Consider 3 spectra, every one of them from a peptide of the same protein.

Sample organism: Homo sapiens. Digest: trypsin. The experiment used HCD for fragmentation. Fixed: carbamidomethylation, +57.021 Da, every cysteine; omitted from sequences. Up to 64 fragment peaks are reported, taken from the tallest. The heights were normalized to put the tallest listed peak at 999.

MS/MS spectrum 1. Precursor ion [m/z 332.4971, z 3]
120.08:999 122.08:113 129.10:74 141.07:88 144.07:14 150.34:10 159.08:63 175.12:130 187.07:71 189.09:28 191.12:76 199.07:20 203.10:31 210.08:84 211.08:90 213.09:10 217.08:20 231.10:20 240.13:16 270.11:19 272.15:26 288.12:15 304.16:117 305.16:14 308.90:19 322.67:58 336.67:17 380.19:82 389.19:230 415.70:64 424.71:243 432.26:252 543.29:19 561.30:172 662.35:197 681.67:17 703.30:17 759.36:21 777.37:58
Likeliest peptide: FADTEKER
Confidence in the match: very high, 99%
Annotation: 175.12 y1, 304.16 y2, 432.26 y3, 561.30 y4, 662.35 y5, 777.37 y6, 389.19 y6^2, 424.71 y7^2, 543.29 y4-18, 272.15 y4-18^2, 322.67 y5-18^2, 759.36 y6-18, 380.19 y6-18^2, 415.70 y7-18^2, 191.12 a2, 159.08 int. AD-28, 187.07 int. AD, 189.09 int. DT-28, 199.07 int. DT-18, 203.10 int. TE-28, 213.09 int. TE-18, 217.08 int. DT, 231.10 int. TE, 270.11 int. ADT-18, 288.12 int. ADT, 120.08 imm F

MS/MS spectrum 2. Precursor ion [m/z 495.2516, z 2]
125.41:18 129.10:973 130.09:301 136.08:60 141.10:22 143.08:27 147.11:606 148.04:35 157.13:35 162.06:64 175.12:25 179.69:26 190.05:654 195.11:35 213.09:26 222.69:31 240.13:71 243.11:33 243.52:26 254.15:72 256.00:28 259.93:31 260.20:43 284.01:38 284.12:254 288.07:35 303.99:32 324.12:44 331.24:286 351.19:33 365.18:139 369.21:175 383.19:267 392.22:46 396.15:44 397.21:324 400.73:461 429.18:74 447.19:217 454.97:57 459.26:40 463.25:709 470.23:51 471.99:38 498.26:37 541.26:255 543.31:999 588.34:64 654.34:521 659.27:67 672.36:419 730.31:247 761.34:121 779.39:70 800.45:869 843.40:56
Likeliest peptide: (ac)-M(ox)KEPDAIK
Confidence in the match: very high, 99%
Annotation: 147.11 y1, 260.20 y2, 331.24 y3, 543.31 y5, 672.36 y6, 800.45 y7, 400.73 y7^2, 190.05 b1, 447.19 b3, 659.27 b5, 730.31 b6, 843.40 b7, 129.10 y1-18, 130.09 y1-17, 654.34 y6-18, 392.22 y7-17^2, 254.15 b2-64, 383.19 b3-64, 429.18 b3-18, 162.06 a1, 463.25 prec-64^2, 213.09 int. PD, 284.12 int. PDA, 397.21 int. PDAI, 470.23 int. KEPD

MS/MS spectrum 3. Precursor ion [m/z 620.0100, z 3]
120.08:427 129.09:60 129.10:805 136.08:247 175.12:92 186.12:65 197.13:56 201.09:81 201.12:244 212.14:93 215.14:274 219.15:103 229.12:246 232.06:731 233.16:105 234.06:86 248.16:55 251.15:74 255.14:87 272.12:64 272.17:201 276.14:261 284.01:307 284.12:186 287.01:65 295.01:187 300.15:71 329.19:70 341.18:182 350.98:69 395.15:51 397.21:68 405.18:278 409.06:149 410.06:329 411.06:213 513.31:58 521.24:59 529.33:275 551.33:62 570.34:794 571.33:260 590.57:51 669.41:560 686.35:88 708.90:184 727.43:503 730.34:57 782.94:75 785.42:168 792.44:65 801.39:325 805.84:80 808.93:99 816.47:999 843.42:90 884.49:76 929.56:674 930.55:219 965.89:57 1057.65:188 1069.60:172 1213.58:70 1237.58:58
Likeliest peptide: M(ox)KEPDAIKLFVGQIPR
Confidence in the match: high, 90%
Annotation: 175.12 y1, 272.17 y2, 513.31 y4, 570.34 y5, 669.41 y6, 816.47 y7, 929.56 y8, 1057.65 y9, 529.33 y9^2, 727.43 y13^2, 276.14 b2, 405.18 b3, 801.39 b7, 255.14 y2-17, 782.94 y14-18^2, 212.14 b2-64, 341.18 b3-64, 785.42 b14-17^2, 284.12 int. PDA, 300.15 int. DAI, 397.21 int. PDAI, 120.08 imm F

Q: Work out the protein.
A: CUGBP Elav-like family member 3 (CELF3, Q5SZQ8).

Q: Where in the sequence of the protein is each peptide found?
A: MKEPDAIK (1-8), MKEPDAIKLFVGQIPR (1-16), FADTEKER (172-179).

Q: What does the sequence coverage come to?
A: Of 465 residues, they cover 24 (5%).